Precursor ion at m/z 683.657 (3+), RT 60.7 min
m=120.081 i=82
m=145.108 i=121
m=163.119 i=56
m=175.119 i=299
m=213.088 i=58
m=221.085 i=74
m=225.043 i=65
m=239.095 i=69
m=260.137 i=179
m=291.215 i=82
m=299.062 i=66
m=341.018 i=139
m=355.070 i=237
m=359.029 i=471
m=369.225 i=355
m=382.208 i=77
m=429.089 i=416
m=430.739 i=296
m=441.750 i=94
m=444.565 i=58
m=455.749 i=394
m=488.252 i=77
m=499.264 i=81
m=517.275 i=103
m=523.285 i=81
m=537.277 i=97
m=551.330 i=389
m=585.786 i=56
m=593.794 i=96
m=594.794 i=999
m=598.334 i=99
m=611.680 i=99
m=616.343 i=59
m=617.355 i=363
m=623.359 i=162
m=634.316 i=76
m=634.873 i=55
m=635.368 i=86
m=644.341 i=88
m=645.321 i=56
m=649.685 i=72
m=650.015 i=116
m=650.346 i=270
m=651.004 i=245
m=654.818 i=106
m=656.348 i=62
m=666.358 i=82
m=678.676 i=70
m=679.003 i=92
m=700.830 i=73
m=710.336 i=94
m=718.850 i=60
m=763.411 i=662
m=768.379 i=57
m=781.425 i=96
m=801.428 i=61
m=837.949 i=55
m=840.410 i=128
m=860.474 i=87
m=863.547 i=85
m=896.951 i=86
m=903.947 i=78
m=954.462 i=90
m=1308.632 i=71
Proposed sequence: (itraq4)-NSK(itraq4)YEYDPDIS(ph)PPR (very high)
PTMs: an iTRAQ 4-plex tag on the N-terminus, an iTRAQ 4-plex tag on K3 and phosphorylation on S11
Share of listed intensity explained: 35%
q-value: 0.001
Observed mass: 2047.949 Da
What each peak is: 175.119: y1 | 369.225: y3 | 455.749: b5(2+) | 537.277: b6(2+) | 594.794: b7(2+) | 700.830: b9(2+) | 551.330: y5-98 | 666.358: y6-98 | 585.786: b7-18(2+) | 634.316: b8-18(2+) | 840.410: b12-98(2+) | 651.004: precursor-98(3+) | 213.088: int. DP | 145.108: tag ion

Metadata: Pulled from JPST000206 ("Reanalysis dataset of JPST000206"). Taxonomy: Homo sapiens. IMAC phosphopeptide enrichment, iTRAQ labelling (metastatic 116/117, parent 114/115), SCX fractionation, reversed-phase LC-MS/MS on LTQ Orbitrap Velos with HCD or CID fragmentation. Sample conditions: strain: HCT116; material: cells; extract: IMAC phosphopeptide enrichment; itraq mix: metastatic clone (116, 117) and non-metastatic parent clone (114, 115). Proteolysis was carried out with trypsin. Acquisition instrument: LTQ Orbitrap Velos.